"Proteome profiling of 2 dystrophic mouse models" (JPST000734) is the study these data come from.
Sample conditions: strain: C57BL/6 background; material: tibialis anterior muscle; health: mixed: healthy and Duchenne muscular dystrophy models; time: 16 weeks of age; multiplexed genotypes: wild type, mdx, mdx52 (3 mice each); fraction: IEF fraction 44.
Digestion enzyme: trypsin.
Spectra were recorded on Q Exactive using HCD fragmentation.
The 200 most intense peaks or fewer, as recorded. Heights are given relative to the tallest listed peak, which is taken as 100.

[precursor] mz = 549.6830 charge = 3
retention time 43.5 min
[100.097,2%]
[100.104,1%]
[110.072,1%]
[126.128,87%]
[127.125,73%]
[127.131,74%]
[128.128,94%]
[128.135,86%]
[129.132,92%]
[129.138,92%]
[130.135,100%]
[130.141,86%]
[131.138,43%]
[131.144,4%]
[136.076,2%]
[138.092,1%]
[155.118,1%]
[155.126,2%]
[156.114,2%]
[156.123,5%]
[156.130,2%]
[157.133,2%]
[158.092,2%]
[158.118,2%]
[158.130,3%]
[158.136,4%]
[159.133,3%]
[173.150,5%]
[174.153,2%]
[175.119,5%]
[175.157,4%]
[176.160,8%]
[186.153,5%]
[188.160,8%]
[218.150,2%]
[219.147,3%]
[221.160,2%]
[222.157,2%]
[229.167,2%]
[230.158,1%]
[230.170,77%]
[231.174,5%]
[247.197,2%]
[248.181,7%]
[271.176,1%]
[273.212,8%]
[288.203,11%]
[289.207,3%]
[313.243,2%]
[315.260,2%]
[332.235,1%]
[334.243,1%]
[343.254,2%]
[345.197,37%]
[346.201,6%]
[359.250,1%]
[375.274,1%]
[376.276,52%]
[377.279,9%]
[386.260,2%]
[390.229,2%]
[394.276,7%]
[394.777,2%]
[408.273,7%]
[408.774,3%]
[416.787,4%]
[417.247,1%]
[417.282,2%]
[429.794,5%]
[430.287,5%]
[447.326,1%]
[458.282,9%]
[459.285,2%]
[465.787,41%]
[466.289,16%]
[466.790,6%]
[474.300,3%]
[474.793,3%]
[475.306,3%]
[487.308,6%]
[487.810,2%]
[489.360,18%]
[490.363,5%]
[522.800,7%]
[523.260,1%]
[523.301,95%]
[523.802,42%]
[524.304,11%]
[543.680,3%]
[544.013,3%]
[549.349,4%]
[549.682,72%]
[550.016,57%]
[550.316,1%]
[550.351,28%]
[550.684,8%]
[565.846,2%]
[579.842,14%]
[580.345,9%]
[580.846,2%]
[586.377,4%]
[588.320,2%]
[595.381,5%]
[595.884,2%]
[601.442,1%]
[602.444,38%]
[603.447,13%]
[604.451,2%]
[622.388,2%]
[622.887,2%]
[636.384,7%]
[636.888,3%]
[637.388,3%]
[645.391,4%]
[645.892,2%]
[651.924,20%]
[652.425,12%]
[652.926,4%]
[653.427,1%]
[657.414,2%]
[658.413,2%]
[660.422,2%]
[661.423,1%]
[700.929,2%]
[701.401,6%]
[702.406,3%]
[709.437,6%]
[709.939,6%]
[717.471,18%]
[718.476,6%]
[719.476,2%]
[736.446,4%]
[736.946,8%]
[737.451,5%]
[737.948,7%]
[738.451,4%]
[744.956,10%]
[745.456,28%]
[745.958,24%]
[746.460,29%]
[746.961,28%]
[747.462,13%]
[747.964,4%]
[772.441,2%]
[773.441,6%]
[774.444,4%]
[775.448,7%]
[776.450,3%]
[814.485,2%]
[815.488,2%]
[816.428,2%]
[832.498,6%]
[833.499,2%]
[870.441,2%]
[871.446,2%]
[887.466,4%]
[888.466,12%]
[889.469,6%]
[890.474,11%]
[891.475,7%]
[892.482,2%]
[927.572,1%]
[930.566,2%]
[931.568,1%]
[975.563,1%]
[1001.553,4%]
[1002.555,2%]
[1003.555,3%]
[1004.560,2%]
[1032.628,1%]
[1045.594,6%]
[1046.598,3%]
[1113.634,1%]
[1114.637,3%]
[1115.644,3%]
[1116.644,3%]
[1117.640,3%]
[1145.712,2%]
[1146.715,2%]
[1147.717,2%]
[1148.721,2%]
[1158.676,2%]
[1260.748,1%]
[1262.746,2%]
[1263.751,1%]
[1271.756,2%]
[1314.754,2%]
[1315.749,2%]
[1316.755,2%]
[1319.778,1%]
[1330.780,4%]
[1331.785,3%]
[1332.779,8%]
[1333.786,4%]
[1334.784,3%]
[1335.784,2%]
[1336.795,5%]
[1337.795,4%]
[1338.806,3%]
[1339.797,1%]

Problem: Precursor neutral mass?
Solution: The m/z less the proton mass (1.00728), all multiplied by 3, is 1646.027 Da.

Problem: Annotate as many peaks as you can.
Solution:
126.128: tag reporter
127.125: tag reporter
127.131: tag reporter
128.128: tag reporter
128.135: tag reporter
129.132: tag reporter
129.138: tag reporter
130.135: tag reporter
130.141: tag reporter
131.138: tag reporter
131.144: tag reporter
230.170: cleaved tag
231.174: cleaved tag M+1
345.197: b1
346.201: b1 M+1
359.250: y1-NH3
376.276: y1
377.279: y1 M+1
408.273: b3^2
408.774: b3^2 M+1
430.287: a2
458.282: b2
459.285: b2 M+1
465.787: b4^2
466.289: b4^2 M+1
466.790: b4^2 M+2
489.360: y2
490.363: y2 M+1
523.301: b5^2
523.802: b5^2 M+1
524.304: b5^2 M+2
543.680: parent-H2O^3
544.013: parent-H2O^3 M+1
549.682: parent^3
550.016: parent^3 M+1
550.351: parent^3 M+2
550.684: parent^3 M+3
579.842: b6^2
580.345: b6^2 M+1
580.846: b6^2 M+2
586.377: y6-H2O^2
588.320: K(+229.16)DD internal
595.381: y6^2
595.884: y6^2 M+1
602.444: y3
603.447: y3 M+1
604.451: y3 M+2
636.384: b7^2
636.888: b7^2 M+1
637.388: b7^2 M+2
651.924: y7^2
652.425: y7^2 M+1
652.926: y7^2 M+2
653.427: y7^2 M+3
701.401: LK(+229.16)DD internal
702.406: LK(+229.16)DD internal M+1
717.471: y4
718.476: y4 M+1
719.476: y4 M+2
814.485: y5-H2O
815.488: y5-H2O M+1
832.498: y5
833.499: y5 M+1
930.566: b4
931.568: b4 M+1
1045.594: b5
1046.598: b5 M+1
1158.676: b6
1271.756: b7

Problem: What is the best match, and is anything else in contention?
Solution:
1. (+229.16)-DLK(+229.16)DDLIK(+229.16): confident

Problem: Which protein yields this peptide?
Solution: CDK2-associated and cullin domain-containing protein 1 (Cacul1, Q8R0X2), residues 251 to 258.

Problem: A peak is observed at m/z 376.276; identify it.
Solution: The signal at m/z 376.276 corresponds to y1, namely the last residue (K), charge 1+.

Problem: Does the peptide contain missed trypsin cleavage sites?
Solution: 1 found, after K3.

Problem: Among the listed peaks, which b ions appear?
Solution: b1, b2, b3, b4, b5, b6 and b7.